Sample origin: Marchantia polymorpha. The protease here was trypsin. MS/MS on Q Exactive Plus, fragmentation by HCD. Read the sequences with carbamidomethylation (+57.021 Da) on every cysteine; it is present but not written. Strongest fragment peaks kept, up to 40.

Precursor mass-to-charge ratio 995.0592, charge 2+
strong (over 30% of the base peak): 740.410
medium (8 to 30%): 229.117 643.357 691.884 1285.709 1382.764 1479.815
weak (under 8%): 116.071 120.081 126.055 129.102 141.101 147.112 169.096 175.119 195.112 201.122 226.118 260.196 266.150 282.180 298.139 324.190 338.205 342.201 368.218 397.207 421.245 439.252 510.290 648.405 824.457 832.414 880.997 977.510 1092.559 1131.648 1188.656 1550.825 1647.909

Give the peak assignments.
120.081 -> F immonium | 129.102 -> y1-18 | 141.101 -> int. PA-28 | 147.112 -> y1 | 169.096 -> int. PA | 195.112 -> int. PP | 201.122 -> a2 | 229.117 -> b2 | 260.196 -> y2 | 266.150 -> int. PAP | 282.180 -> int. LPA | 324.190 -> b3-18 | 342.201 -> b3 | 421.245 -> b4-18 | 439.252 -> b4 | 510.290 -> b5 | 643.357 -> y12^2 | 648.405 -> y5 | 691.884 -> y13^2 | 740.410 -> y14^2 | 824.457 -> y16^2 | 880.997 -> y17^2 | 1188.656 -> y11 | 1285.709 -> y12 | 1382.764 -> y13 | 1479.815 -> y14 | 1647.909 -> y16

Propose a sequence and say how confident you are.
1) EVLPAPPPGPSLADFLQLK (99%)

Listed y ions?
y1, y2, y5, y11, y12, y13, y14, y16 and y17.

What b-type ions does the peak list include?
b2, b3, b4 and b5.

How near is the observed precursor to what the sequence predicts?
By calculation the m/z is 995.0564, which means an error of +2.8 ppm.

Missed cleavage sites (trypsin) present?
No, none.